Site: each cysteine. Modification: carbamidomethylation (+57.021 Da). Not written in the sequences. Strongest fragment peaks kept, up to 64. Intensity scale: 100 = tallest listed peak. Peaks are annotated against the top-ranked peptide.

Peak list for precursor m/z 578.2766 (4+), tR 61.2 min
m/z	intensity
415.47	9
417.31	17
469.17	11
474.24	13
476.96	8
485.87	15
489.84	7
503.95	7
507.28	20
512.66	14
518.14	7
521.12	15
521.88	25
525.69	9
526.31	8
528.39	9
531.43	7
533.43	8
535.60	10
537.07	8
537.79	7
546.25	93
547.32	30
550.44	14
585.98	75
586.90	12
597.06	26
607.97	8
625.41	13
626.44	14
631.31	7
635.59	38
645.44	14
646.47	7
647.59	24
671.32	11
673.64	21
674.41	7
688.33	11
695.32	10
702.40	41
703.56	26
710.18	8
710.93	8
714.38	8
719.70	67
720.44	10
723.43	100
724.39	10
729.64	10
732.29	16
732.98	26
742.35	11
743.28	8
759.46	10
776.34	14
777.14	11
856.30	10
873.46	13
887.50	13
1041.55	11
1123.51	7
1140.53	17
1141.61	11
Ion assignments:
417.31 y3 +IER
546.25 y4 +E
645.44 y5 +V
702.40 y6 +G
887.50 y8 +GQ
585.98 y10++ +PW
635.59 y11++ +V
719.70 y13++ +PA
776.34 y14++ +N
688.33 b7
759.46 b8 +A
873.46 b9 +N
1041.55 b11 +PA
1140.53 b12 +V
856.30 b9-NH3
1123.51 b12-NH3
671.32 y12++ or b7-NH3
547.32 y4 isotope
646.47 y5 isotope
1141.61 b12 isotope
Peptide matches:
- GNAGDCLANPAVPWGQGVEIER | 99%
Molecular formula: C98H152N30O33S; Error: -3.7 ppm; Share of listed intensity explained: 45%

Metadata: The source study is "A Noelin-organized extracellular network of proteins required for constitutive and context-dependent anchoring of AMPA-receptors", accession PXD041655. Species in the dataset: Mus musculus and Rattus norvegicus. Recorded for this sample: method: Orbitrap Elite, nanoLC-MS/MS, CID top-10, positive; genotype: Noelin-1/2/3 triple knockout; treatment: affinity purification with anti-GluA1-4 antibody mix. Proteolysis: trypsin. Fragmentation by CID. Expect fragment mass errors of up to 0.5 m/z.